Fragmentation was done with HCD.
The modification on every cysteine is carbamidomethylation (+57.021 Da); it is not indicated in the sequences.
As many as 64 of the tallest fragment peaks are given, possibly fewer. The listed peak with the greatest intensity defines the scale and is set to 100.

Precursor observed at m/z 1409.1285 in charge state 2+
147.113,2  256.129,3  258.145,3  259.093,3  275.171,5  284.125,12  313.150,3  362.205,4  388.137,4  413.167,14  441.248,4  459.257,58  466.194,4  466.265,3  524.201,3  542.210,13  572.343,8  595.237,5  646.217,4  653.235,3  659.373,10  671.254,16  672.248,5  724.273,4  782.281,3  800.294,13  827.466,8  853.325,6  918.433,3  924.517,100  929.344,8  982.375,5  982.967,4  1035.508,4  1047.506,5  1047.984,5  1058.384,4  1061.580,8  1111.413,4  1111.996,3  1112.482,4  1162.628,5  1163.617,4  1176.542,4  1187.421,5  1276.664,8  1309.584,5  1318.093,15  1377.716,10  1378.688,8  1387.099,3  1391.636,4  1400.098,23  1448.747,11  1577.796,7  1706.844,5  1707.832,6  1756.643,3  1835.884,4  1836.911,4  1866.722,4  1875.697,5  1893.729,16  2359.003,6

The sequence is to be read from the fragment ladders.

The precursor at m/z 1409.1285 with charge 2+ has a neutral mass of 2816.242 Da.

For the y series, read from the C-terminus and start from water plus a proton (19.018):
y1 147.113: +128.095 = K
y2 275.171: +128.058 = Q
y3 362.205: +87.034 = S
y4 459.257: +97.052 = P
y5 572.343: +113.086 = L/I
y6 659.373: +87.030 = S
y8 827.466: +168.093 = a mass that would fit A + P
y9 924.517: +97.051 = P
y10 1061.580: +137.063 = H
y11 1162.628: +101.048 = T
y12 1276.664: +114.036 = N
y13 1377.716: +101.052 = T
y14 1448.747: +71.031 = A
y15 1577.796: +129.049 = E
y16 1706.844: +129.048 = E
y17 1835.884: +129.040 = E
Delta (MH+ - last y): 981.37 = an unresolved gap

The b series is read from the N-terminus and starts from a proton (1.007):
b ion 466.194: +465.187 = an unresolved gap
b ion 595.237: +129.043 = E
b ion 724.273: +129.036 = E
b ion 853.325: +129.052 = E
b ion 982.375: +129.050 = E
b ion 1111.413: +129.038 = E
b ion 1893.729: +782.316 = an unresolved gap
b ion 2359.003: +465.274 = an unresolved gap

Combined: (465.187 Da)EEEEEEEATNTHP(168.093 Da)SLPSQK. These steps give only the mass of each gap. Leu and Ile weigh the same, so both are written L.

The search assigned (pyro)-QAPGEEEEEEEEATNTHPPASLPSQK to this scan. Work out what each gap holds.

- (pyro)-QAPGE: calculated 465.186, observed 465.187
- PA: calculated 168.090, observed 168.093
The whole peptide comes to 2816.226 Da, against 2816.242 measured.

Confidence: 99%
Explained peaks:
- y1+, 147.113
- internal-PAS, 256.129
- y2-NH3+, 258.145
- internal-EE, 259.093
- y2+, 275.171
- internal-PGE, 284.125
- internal-PSQ, 313.150
- y3+, 362.205
- internal-EEE, 388.137
- internal-PGEE, 413.167
- y4-H2O+, 441.248
- y4+, 459.257
- b5+, 466.194
- internal-PPASL, 466.265
- internal-PGEEE, 542.210
- y5+, 572.343
- b6+, 595.237
- y6+, 659.373
- internal-PGEEEE, 671.254
- b7+, 724.273
- y8+, 827.466
- b8+, 853.325
- y17++, 918.433
- y9+, 924.517
- b9+, 982.375
- y18++, 982.967
- y10+, 1061.580
- b10+, 1111.413
- y20++, 1111.996
- y11+, 1162.628
- y21++, 1176.542
- y12+, 1276.664
- y24-NH3++, 1309.584
- y24++, 1318.093
- y13+, 1377.716
- y14+, 1448.747
- y15+, 1577.796
- y16+, 1706.844
- y17+, 1835.884
- b17-H2O+, 1875.697
- b17+, 1893.729
- b22+, 2359.003